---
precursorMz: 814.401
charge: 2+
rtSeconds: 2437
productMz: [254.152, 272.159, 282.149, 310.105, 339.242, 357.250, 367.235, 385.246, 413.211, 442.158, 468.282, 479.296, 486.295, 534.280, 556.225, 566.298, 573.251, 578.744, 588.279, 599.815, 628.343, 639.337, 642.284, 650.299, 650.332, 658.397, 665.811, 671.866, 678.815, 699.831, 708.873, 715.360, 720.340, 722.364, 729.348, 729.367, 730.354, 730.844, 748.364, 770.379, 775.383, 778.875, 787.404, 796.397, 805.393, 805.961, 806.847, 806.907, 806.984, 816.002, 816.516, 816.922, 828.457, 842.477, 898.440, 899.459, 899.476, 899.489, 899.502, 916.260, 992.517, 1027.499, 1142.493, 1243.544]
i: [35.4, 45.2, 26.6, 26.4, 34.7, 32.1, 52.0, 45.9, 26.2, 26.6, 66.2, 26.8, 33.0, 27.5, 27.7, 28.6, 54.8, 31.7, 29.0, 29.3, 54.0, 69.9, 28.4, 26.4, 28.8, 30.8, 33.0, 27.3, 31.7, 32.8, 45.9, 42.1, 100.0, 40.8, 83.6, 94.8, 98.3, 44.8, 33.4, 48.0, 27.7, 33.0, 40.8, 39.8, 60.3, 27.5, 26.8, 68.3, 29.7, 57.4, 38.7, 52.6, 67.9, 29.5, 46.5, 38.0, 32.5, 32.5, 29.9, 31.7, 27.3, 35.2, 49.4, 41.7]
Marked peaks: 639.34 -> y5, 770.38 -> y6, 898.44 -> y7, 1142.49 -> y9, 1243.54 -> y10, 678.82 -> y11²⁺, 729.35 -> y12²⁺, 778.88 -> y13²⁺, 272.16 -> b3, 385.25 -> b4, 486.30 -> b5, 730.35 -> b7, 720.34 -> y12-H2O²⁺, 254.15 -> b3-H2O, 367.24 -> b4-H2O, 468.28 -> b5-H2O, 357.25 -> a4, 805.39 -> prec-H2O²⁺
Best hit: AVTLTDEQMTEYVK
Certainty: confident, 99%
PTMs: none
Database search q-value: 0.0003
Observed mass: 1626.787 Da

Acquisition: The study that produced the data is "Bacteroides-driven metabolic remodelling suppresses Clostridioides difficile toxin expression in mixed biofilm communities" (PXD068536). The biological source of the sample is Phocaeicola dorei CL02T00C15. Experimental condition: strain: CL02T00C15; medium: SAB+ broth. The peptides result from digestion with trypsin. Data acquired on timsTOF Pro.